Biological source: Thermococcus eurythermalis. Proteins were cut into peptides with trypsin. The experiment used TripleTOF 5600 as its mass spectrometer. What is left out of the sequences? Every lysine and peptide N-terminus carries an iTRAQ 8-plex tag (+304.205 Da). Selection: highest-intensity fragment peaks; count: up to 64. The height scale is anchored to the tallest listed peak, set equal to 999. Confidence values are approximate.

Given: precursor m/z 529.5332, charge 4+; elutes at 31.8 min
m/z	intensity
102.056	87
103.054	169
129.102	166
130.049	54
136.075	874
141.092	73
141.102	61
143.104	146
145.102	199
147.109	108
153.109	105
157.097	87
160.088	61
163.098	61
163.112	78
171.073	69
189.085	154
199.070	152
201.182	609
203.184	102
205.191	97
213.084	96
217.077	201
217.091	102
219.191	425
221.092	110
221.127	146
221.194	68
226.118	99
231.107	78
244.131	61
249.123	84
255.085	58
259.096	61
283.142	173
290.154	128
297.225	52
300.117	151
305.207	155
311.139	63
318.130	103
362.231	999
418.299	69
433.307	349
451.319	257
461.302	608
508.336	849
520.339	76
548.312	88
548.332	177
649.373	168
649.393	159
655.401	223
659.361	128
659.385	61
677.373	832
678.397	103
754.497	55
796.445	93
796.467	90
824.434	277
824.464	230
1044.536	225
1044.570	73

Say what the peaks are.
451.319: y1 +K, 508.336: y2 +G, 655.401: y3 +F, 362.231: b1 +G, 461.302: b2 +V, 548.332: b3 +S, 677.373: b4 +E, 824.434: b5 +F, 1044.536: b7 +YG, 659.361: b4-H2O, 433.307: a2, 520.339: a3, 796.445: a5, 129.102: internal-GV-CO, 157.097: internal-GV, 221.092: internal-YG, 221.127: internal-TF-CO, 249.123: internal-TF, 283.142: internal-FY-CO, 300.117: internal-SET-H2O, 311.139: internal-FY, 318.130: internal-SET, 102.056: imm. E, 136.075: imm. Y

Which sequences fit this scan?
GVSEFYGVSETFGK (high, 99%)